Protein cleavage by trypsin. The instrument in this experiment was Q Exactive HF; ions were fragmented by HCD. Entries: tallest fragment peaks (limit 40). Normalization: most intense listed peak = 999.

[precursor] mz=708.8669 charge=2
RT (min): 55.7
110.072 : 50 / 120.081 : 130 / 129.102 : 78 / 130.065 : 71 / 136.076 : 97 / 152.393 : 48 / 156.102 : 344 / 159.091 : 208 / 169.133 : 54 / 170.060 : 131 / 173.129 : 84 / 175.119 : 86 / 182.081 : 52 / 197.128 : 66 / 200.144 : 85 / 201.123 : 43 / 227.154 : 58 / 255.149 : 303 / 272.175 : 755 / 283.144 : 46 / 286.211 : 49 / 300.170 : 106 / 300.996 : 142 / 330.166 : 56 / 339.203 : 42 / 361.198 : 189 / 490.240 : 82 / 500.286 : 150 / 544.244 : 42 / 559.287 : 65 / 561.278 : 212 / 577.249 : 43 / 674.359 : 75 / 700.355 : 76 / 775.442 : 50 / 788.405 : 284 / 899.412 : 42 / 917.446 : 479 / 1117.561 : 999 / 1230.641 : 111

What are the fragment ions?
175.12 is y1, 361.20 is y2, 490.24 is y3, 561.28 is y4, 674.36 is y5, 788.41 is y6, 917.45 is y7, 1117.56 is y8, 559.29 is y8++, 1230.64 is y9, 300.17 is b2, 500.29 is b3, 272.18 is a2, 700.36 is precursor-NH3++, 330.17 is int K(lac)E, 159.09 is Imm-W

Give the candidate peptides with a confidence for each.
* WIK(lac)ENIAEWR, 0.90